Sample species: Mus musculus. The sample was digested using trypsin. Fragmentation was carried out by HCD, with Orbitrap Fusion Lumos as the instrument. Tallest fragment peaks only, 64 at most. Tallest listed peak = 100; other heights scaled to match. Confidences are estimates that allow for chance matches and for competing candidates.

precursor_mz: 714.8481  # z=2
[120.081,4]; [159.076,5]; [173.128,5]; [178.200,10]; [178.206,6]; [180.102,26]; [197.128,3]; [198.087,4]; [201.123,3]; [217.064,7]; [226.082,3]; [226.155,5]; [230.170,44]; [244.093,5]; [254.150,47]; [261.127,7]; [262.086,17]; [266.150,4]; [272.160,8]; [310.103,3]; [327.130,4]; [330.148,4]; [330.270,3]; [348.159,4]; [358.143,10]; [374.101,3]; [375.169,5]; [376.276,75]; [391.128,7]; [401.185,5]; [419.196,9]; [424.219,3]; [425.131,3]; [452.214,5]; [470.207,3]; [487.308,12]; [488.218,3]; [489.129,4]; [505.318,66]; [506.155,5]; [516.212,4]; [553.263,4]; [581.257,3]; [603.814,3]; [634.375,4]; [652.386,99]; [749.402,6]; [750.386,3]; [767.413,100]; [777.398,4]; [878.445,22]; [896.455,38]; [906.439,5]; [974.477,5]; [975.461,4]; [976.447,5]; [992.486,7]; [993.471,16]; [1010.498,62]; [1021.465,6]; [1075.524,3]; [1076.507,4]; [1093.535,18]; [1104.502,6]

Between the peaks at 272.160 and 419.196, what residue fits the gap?
A residue mass of 147.035, that of methionine (M) with oxidation, matches the observed gap of 147.036.

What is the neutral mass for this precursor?
The neutral mass is 1427.682 Da, from (m/z − 1.00728) × 2.

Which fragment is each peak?
y1 +K(tmt) 376.276
y2 +E 505.318
y3 +F 652.386
y4 +D 767.413
y5 +E 896.455
y6 +N 1010.498
b2 +AS 159.076
b3 +L 272.160
b4 +M(ox) 419.196
y2-H2O 487.308
y3-H2O 634.375
y4-H2O 749.402
y4-NH3 750.386
y5-H2O 878.445
y6-H2O 992.486
y6-NH3 993.471
y7-CH4SO 1093.535
b3-H2O 254.150
b4-H2O 401.185
b5-NH3 516.212
int(SL-CO) 173.128
int(SL) 201.123
int(NE-H2O) 226.082
int(NE) 244.093
int(LM(ox)) 261.127
int(M(ox)N) 262.086
int(SLM(ox)-H2O) 330.148
int(SLM(ox)) 348.159
int(LM(ox)N) 375.169
int(M(ox)NE) 391.128
int(M(ox)NED) 506.155
Imm-F 120.081
tag ion 230.170

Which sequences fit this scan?
ASLM(ox)NEDFEK(tmt)
Assignment confidence: 99%